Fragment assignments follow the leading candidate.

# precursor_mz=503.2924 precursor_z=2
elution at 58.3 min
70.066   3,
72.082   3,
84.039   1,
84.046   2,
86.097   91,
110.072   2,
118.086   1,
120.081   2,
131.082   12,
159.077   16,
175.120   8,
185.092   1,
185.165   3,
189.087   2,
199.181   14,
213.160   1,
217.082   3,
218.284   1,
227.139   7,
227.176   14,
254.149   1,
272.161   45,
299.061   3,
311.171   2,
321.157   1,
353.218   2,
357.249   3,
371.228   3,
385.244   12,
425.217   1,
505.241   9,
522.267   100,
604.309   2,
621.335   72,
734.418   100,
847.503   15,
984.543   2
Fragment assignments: 175.120 y1 +R, 425.217 y3 +SY, 522.267 y4 +P, 621.335 y5 +V, 311.171 y5^2, 734.418 y6 +I, 847.503 y7 +I, 159.077 b2 +SA, 272.161 b3 +I, 385.244 b4 +I, 321.157 y2-NH3, 505.241 y4-NH3, 604.309 y5-NH3, 254.149 b3-H2O, 131.082 a2, 357.249 a4, 185.092 internal-PS, 185.165 internal-IV-CO, 199.181 internal-II-CO, 213.160 internal-IV, 227.176 internal-II, 70.066 P immonium, 72.082 V immonium, 86.097 L/I immonium
ID: SAIIVPSYR (prob. 99%)
Modifications: none
Calculated monoisotopic mass: 1004.5655 Da
Precursor error: +4.7 ppm
Share of listed intensity explained: 94%
Backbone bonds with an ion: 6 of 8
Protein match: Tyrosine-protein phosphatase non-receptor type 14 (PTPN14, Q15678)
Protein positions: 432-440
Species: Homo sapiens
Neutral mass: 1004.570 Da
Order not shown by the fragments: S1-A2, S7-Y8

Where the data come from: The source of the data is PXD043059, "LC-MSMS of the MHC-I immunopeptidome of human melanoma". In terms of species, the sample is from Homo sapiens. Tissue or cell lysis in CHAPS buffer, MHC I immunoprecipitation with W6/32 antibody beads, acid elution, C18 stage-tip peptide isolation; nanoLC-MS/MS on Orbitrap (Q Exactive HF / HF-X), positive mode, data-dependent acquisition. The sample: extract: MHC class I immunoprecipitated peptides. No protease was used to prepare these peptides.